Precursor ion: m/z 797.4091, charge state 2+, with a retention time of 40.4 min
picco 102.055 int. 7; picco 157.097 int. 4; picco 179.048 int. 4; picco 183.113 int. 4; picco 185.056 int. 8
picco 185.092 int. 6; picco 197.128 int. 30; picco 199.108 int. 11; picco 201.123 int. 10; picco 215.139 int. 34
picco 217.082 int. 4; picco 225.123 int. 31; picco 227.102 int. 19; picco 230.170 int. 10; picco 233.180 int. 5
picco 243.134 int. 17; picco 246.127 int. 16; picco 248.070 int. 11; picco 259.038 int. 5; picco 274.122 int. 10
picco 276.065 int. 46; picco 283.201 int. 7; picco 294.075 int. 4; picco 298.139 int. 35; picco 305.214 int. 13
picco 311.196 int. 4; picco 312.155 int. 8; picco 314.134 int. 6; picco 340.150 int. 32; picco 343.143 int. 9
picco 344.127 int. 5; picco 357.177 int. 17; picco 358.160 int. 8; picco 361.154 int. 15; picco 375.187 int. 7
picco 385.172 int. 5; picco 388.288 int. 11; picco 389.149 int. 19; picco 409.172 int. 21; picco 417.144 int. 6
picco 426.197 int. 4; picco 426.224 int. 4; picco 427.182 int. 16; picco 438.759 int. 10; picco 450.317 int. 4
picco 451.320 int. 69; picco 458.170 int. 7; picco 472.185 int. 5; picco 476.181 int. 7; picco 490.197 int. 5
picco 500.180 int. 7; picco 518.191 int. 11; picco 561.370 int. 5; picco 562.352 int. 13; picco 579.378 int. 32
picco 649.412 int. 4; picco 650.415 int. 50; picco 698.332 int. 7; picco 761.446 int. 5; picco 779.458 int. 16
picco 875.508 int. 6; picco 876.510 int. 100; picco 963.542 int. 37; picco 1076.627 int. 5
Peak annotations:
* 102.055 = a1
* 157.097 = SP-CO internal
* 183.113 = LS-H2O internal
* 185.092 = SP internal
* 199.108 = PE-CO internal
* 201.123 = LS internal
* 215.139 = a2
* 225.123 = b2-H2O
* 227.102 = PE internal
* 243.134 = b2
* 246.127 = C(cam)L-CO internal
* 248.070 = DC(cam)-CO internal
* 274.122 = C(cam)L internal
* 276.065 = DC(cam) internal
* 298.139 = PEA internal
* 305.214 = whole tag
* 314.134 = SPE internal
* 340.150 = b3-H2O
* 343.143 = C(cam)LS-H2O internal
* 358.160 = b3
* 361.154 = C(cam)LS internal
* 385.172 = SPEA internal
* 389.149 = IDC(cam) internal
* 426.197 = PEAQ internal
* 438.759 = y5++
* 451.320 = y1
* 476.181 = DC(cam)LS internal
* 490.197 = a4
* 500.180 = b4-H2O
* 518.191 = b4
* 561.370 = y2-H2O
* 562.352 = y2-NH3
* 579.378 = y2
* 650.415 = y3
* 761.446 = y4-H2O
* 779.458 = y4
* 876.510 = y5
* 963.542 = y6
* 1076.627 = y7
Likeliest peptide: EIDC(cam)LSPEAQK(tmtpro)
How sure: very strong, 99%
Modifications: carbamidomethylation on C4 and a TMTpro tag on K11; Calculated mass: 1592.8041 Da; Precursor mass error: -0.3 ppm; Intensity explained: 78%; Bond coverage: 9 of 10

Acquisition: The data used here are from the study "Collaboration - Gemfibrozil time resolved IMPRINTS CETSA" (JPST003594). The sample material stems from Homo sapiens. Conditions of this sample: strain: PC3; fraction: 17. The proteins were cleaved with trypsin. Instrument and fragmentation method: Q Exactive, HCD.